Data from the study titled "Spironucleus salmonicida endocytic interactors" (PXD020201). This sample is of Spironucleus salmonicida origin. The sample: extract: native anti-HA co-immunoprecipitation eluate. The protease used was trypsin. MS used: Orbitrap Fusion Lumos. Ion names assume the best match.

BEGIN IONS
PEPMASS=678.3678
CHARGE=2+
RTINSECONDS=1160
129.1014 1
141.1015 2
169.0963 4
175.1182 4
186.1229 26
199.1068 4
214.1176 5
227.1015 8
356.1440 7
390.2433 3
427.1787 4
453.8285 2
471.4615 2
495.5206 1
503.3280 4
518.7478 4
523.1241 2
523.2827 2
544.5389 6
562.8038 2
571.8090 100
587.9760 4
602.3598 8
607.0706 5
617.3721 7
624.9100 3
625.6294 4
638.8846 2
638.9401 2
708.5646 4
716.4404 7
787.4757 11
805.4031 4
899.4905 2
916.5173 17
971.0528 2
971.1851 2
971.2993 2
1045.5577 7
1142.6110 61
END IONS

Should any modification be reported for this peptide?
No modification to report.

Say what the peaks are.
y1 +R at 175.12; y3 +SK at 390.24; y4 +L at 503.33; y5 +N at 617.37; y6 +V at 716.44; y7 +A at 787.48; y8 +E at 916.52; y9 +E at 1045.56; y9^2+ at 523.28; y10 +P at 1142.61; y10^2+ at 571.81; b2 +NV at 214.12; y8-17 at 899.49; y10-18^2+ at 562.80; a2 at 186.12; int(PE-28) at 199.11; int(PE) at 227.10; int(PEE) at 356.14; int(PEEA) at 427.18

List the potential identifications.
NVPEEAVNLSKR
Reliability: 99%